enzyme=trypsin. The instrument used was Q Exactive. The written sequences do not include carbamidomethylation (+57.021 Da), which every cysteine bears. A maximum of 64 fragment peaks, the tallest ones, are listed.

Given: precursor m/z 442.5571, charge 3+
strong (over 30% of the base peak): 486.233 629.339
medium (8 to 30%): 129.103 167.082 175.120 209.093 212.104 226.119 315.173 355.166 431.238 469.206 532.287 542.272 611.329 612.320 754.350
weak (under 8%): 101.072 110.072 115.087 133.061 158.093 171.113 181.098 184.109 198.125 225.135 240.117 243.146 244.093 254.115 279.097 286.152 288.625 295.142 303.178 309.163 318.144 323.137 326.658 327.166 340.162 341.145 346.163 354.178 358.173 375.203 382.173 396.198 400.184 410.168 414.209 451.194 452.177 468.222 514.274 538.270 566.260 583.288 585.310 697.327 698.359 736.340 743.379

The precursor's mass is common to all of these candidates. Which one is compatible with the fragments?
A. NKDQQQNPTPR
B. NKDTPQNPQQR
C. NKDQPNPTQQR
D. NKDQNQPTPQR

NKDQPNPTQQR, choice C.

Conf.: 0.98
Fragment matches: 101.07 imm. Q | 158.09 y1-NH3 | 175.12 y1 | 184.11 internal PN-CO | 212.10 internal PN | 225.14 b2-H2O | 226.12 b2-NH3 | 243.15 b2 | 244.09 internal DQ | 286.15 y2-NH3 | 303.18 y2 | 315.17 y5++ | 327.17 internal PTQ | 340.16 b3-H2O | 341.15 b3-NH3 | 358.17 b3 | 414.21 y3-NH3 | 431.24 y3 | 468.22 b4-H2O | 469.21 b4-NH3 | 486.23 b4 | 514.27 y4-H2O | 532.29 y4 | 566.26 b5-NH3 | 583.29 b5 | 611.33 y5-H2O | 629.34 y5 | 697.33 b6 | 743.38 y6